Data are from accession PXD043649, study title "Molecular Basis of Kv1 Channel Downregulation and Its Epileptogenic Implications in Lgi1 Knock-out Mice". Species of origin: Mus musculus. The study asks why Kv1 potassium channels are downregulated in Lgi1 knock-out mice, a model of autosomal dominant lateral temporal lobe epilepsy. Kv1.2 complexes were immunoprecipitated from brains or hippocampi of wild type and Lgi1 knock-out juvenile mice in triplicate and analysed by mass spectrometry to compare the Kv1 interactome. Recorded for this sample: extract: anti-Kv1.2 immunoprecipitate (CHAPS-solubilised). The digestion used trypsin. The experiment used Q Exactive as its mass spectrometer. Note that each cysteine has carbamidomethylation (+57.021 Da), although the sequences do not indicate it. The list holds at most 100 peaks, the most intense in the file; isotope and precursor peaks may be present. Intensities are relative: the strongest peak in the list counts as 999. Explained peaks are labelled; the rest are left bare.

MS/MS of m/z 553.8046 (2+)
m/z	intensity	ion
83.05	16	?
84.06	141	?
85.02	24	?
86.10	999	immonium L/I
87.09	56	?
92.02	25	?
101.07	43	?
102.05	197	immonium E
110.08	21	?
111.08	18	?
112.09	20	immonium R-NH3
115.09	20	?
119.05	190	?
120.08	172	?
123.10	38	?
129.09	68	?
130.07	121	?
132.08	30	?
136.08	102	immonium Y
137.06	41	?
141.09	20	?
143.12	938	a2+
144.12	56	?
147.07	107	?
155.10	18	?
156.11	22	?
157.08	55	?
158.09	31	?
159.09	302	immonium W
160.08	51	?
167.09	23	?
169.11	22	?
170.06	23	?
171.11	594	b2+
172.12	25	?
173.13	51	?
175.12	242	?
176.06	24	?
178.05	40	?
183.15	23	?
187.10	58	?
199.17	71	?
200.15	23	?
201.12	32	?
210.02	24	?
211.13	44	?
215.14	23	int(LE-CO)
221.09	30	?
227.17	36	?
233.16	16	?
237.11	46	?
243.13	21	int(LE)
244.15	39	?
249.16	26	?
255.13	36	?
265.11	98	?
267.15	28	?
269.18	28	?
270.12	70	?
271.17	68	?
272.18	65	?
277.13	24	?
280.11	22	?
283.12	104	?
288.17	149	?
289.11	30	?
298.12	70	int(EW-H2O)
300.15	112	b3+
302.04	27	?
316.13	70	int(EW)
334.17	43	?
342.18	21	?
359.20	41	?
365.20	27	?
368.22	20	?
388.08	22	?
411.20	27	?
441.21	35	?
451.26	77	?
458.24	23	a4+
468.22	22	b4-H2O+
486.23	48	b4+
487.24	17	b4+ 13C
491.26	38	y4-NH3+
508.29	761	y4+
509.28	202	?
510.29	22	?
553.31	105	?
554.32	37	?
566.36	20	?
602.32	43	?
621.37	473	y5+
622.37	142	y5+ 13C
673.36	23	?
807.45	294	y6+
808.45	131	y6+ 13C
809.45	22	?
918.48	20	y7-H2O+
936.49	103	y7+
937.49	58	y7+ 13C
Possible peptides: {"GLEWIGRIY": "firm"}
PTMs: none
Matched intensity: 59%
Observed mass: 1105.595 Da
Peptide ends: one end was not made by the enzyme